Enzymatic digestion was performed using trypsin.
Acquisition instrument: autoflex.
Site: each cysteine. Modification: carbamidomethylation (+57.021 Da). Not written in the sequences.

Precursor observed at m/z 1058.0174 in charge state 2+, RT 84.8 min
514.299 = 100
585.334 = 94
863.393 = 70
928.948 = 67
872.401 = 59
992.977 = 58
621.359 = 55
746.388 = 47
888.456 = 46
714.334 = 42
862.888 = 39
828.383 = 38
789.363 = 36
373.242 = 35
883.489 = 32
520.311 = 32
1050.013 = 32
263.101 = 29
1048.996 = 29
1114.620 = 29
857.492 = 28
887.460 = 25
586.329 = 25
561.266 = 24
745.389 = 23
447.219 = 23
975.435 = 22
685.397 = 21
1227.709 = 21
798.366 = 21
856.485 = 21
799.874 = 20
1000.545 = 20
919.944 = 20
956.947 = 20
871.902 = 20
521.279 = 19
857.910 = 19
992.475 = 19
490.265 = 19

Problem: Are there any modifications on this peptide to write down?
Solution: Modifications to report: none.

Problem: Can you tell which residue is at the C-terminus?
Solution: That is leucine or isoleucine (L/I).

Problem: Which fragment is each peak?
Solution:
y4+	373.242
y5+	520.311
y6+	621.359
b6+	714.334
b13-H2O++	789.363
b13++	798.366
b7+	828.383
b14-H2O++	862.888
b14-NH3++	863.393
b14++	871.902
y8+	883.489
b15-NH3++	919.944
b16++	956.947
b8+	975.435
b17++	992.475

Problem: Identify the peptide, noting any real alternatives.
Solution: NKDQEVNFQEYVTFLGAL
Assignment confidence: 0.99

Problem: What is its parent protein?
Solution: Protein S100-A6 (S100A6, P06703), residues 63 to 80.

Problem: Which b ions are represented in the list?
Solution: b6, b7, b8, b13, b14, b16 and b17.

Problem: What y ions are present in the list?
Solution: y4, y5, y6 and y8.

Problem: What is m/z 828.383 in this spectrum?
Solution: Assignment for m/z 828.383: b7+, i.e. the first 7 residues (NKDQEVN), charge 1+.